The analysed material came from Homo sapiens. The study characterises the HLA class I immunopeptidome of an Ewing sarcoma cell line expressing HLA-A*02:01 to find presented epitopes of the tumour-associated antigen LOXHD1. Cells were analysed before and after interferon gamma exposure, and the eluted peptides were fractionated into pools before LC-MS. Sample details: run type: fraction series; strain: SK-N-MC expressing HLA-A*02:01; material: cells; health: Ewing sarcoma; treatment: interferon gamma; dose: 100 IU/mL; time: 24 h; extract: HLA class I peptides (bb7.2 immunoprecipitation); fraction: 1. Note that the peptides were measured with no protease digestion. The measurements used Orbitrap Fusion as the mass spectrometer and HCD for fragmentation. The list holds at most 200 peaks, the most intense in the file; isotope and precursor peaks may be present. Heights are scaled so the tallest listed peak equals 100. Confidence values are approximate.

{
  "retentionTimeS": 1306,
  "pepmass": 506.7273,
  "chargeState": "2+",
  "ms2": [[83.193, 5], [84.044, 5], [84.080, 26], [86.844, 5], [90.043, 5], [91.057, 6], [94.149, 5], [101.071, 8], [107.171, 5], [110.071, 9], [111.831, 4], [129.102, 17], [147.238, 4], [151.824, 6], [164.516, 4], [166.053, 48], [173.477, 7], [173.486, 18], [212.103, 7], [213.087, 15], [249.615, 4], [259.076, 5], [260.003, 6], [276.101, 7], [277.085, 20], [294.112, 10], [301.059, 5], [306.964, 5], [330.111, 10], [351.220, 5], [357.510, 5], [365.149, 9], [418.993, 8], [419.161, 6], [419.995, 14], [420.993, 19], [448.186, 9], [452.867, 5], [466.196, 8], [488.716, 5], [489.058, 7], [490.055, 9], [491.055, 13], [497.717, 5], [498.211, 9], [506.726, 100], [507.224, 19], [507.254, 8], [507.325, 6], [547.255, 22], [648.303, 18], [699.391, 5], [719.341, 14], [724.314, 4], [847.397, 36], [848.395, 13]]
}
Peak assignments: 506.73 prec++, 166.05 y1, 847.40 b8, 84.08 K-NH3 immonium, 547.26 b5, 277.09 y2-NH3, 507.22 prec++ isotope, 648.30 b6, 719.34 b7, 848.40 b8 isotope, 294.11 y2, 365.15 y3, 448.19 b4, 498.21 prec-NH3++, 101.07 Q immonium, 466.20 y4, 276.10 y2-H2O, 419.16 TCDV internal, 497.72 prec-H2O++, 84.04 Q-NH3 immonium
Top candidate: KTCDVTAQM(+15.99)
Match probability: 0.99
Mods: oxidation on M9
Formula: C39H69N11O16S2
Monoisotopic mass: 1011.4365 Da
Precursor mass error: +3.5 ppm
Intensity explained: 59%
Backbone bonds with an ion: 5 of 8
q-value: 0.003
Protein match: tRNA (32-2'-O)-methyltransferase regulator THADA (THADA, Q6YHU6)
Species: Homo sapiens